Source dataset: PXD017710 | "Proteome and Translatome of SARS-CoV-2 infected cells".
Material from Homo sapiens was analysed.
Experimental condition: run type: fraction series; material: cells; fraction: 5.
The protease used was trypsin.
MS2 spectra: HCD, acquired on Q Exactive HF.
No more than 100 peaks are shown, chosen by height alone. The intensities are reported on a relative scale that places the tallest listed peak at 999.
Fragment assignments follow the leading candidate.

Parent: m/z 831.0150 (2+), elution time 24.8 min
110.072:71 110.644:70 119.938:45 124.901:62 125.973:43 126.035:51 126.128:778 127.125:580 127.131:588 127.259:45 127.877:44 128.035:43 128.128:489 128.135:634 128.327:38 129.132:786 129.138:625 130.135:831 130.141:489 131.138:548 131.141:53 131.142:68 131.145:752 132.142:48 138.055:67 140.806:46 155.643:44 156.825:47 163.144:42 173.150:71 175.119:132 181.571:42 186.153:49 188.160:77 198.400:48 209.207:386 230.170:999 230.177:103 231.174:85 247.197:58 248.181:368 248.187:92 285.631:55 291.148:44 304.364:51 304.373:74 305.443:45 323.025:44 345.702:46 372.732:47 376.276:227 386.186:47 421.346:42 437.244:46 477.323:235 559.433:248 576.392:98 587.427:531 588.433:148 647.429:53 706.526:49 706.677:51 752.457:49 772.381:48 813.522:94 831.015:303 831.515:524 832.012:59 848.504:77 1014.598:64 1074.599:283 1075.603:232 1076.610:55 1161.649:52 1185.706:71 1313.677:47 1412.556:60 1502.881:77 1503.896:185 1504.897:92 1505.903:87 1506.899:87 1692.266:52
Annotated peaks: 376.276 y1 +K(tmt), 477.323 y2 +T, 576.392 y3 +V, 647.429 y4 +A, 848.504 y6 +SN, 1074.599 y8 +PE, 587.427 b1 +(tmt)-K(tmt), 813.522 b3 +PE, 1014.598 b5 +SN, 559.433 a1, 831.015 precursor++, 230.170 intact tag, 126.128 tag reporter, 127.125 tag reporter, 127.131 tag reporter, 128.128 tag reporter, 128.135 tag reporter, 129.132 tag reporter, 129.138 tag reporter, 130.135 tag reporter, 130.141 tag reporter, 131.138 tag reporter, 131.141 tag reporter, 131.142 tag reporter, 131.145 tag reporter, 231.174 intact tag iso1, 588.433 b1 iso1, 831.515 precursor++ iso1, 832.012 precursor++ iso2, 1075.603 y8 iso1, 1076.610 y8 iso2
Likeliest peptide: (tmt)-K(tmt)PESNAVTK(tmt) (confident, 99%)
PTMs: a TMT 6/10/11-plex tag on the N-terminus, a TMT 6/10/11-plex tag on K1 and a TMT 6/10/11-plex tag on K9
Chemical formula: C65[13C]12H132N15[15N]3O21
Theoretical neutral mass: 1660.0128 Da
Intensity explained: 75%
Source protein: Microtubule-associated protein 4 (MAP4, P27816)
Location: 968-976
Taxon: Homo sapiens
Stretches of unproven order: P2-E3, S4-N5